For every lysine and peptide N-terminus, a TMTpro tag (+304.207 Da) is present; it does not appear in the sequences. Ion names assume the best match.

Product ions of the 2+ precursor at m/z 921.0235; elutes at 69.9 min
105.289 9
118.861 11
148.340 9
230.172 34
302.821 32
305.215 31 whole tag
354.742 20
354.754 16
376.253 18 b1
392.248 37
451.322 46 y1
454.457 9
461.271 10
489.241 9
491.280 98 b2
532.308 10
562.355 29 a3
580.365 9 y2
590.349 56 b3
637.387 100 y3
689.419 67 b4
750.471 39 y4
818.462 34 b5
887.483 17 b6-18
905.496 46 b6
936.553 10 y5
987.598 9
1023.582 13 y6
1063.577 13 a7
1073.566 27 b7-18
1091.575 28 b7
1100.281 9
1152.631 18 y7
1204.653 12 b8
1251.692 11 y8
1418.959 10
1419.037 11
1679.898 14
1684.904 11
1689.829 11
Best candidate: ADVVESWIGEK
Reliability: very high, 99%
Molecular formula: C71[13C]14H135N15[15N]4O25 | Theoretical neutral mass: 1840.0228 Da | Precursor mass error: +5.3 ppm | Explained intensity: 72% | Backbone bonds with an ion: 10 of 10 | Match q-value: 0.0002 | Observed mass: 1840.032 Da | Residues whose order the peaks leave open: none

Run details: Sample organism: Mus musculus. Experimental condition: run type: fraction series; material: white adipose tissue; fraction: basic pH reverse phase fraction 34. Digestion was done with trypsin. The spectra come from Q Exactive HF, and fragmentation was by HCD.